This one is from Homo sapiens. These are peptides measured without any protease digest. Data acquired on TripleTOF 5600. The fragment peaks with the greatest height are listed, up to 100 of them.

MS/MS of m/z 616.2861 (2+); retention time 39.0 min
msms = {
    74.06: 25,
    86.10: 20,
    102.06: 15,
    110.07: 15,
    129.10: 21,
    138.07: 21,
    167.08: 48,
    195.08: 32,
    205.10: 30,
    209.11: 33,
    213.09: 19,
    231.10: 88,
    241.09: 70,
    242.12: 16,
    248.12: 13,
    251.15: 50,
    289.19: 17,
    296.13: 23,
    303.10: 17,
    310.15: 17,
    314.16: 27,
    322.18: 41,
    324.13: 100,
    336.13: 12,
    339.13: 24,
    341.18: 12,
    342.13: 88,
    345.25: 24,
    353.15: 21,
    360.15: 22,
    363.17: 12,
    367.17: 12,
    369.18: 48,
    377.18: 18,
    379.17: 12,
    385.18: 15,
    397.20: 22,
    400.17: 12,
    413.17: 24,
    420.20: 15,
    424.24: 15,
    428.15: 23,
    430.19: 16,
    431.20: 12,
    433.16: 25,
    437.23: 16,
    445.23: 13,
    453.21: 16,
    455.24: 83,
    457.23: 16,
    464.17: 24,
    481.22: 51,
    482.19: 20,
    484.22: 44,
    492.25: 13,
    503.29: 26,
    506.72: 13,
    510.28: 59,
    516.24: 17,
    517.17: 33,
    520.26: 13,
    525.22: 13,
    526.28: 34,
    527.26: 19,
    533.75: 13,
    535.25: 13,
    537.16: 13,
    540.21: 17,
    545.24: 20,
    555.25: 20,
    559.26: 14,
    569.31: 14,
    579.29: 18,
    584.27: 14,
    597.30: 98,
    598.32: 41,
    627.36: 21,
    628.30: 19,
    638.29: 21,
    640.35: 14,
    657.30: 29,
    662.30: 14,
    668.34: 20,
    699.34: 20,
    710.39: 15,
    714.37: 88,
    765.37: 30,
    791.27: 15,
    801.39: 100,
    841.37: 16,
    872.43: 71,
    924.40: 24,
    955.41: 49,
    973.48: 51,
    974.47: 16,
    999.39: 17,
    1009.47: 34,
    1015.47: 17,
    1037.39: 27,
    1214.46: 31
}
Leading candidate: EETASSTAHLW
Confidence: very high
Modified residues: none; Formula: C53H78N14O20; Calculated monoisotopic mass: 1230.5517 Da; Precursor error: +4.8 ppm; Matched intensity: 27%; Bond coverage: 8 of 10; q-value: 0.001; Protein's organism: Homo sapiens; Observed mass: 1230.558 Da; Residues whose order the peaks leave open: H9-L10
Peak assignments:
a1: 102.06
immonium H: 110.07
y1: 205.10
a2: 231.10
int. TAH: 310.15
y5²⁺: 314.16
b3-H2O: 342.13
b4-H2O: 413.17
y3: 455.24
y4: 526.28
y6: 714.37
y7: 801.39
y8: 872.43
y9: 973.48
b10-H2O: 1009.47